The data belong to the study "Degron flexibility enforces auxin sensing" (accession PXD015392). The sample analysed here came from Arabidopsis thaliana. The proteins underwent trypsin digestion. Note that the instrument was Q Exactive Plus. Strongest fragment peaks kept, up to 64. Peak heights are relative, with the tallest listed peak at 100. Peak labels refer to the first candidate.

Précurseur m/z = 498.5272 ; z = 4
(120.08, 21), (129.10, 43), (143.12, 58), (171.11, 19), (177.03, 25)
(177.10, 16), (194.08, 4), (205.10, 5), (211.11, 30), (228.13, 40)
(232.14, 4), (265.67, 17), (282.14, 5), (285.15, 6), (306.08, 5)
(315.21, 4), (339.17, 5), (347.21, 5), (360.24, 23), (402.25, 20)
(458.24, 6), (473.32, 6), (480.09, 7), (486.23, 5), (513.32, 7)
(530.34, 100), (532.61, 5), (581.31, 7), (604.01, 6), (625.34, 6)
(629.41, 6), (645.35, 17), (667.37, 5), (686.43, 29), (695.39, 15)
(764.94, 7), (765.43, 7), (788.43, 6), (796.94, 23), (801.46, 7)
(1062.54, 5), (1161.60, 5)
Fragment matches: imm(F) = 120.08 | y1-H2O+ = 129.10 | int. GL-CO = 143.12 | int. GL = 171.11 | int. GF-CO = 177.10 | int. GF = 205.10 | b2-NH3+ = 211.11 | b2+ = 228.13 | y5++ = 265.67 | b3+ = 285.15 | y6++ = 315.21 | y3+ = 360.24 | y4+ = 473.32 | y5+ = 530.34 | y11++ = 581.31 | y6+ = 629.41 | y12++ = 645.35 | y7+ = 686.43 | y15-NH3++ = 788.43 | y15++ = 796.94 | y8+ = 801.46 | y10+ = 1062.54 | y11+ = 1161.60
Best hit: VQGLGFVKVNM[Oxidation]DGVGIGRK isolated at M+1 - 99%
Modified residues: oxidation on M11
Explained intensity: 77%
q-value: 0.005